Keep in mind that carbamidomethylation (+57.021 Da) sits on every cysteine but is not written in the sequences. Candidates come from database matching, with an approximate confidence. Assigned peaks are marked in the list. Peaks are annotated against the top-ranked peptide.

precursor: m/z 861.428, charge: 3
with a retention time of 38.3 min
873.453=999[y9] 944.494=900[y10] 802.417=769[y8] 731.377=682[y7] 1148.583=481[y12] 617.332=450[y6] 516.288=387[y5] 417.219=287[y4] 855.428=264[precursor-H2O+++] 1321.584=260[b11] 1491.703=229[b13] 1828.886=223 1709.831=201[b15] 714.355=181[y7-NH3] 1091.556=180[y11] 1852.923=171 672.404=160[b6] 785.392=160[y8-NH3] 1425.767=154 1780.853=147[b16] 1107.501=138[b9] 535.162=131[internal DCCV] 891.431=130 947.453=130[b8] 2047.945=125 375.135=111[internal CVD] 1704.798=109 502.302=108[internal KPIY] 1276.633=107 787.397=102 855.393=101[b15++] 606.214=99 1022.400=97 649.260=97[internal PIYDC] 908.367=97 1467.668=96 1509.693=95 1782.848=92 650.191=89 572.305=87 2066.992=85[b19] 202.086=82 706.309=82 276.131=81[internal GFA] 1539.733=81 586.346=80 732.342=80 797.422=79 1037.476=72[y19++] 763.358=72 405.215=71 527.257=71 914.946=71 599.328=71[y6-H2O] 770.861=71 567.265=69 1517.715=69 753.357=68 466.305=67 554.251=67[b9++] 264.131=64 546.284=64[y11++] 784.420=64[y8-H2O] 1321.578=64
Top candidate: AVKPIYDCCVDLGFAAANTVGNAR [99%]
Modified residues: only the fixed ones; Intensity explained: 72%; Bond coverage: 14 of 23; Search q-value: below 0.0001; Protein match: YdcF-like family protein (CCNA_02301, A0A0H3C9H1); Protein's organism: Caulobacter vibrioides; Precursor neutral mass: 2581.262 Da; Order not fixed by the main ion series: A1-I5, D7-C8, V10-D11, G21-R24

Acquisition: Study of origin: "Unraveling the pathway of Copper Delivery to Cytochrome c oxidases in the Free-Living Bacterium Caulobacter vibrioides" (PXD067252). Sample from Caulobacter vibrioides NA1000. The sample: strain: NA1000; material: whole cells. The proteins were cleaved with trypsin. The instrument used was timsTOF Pro.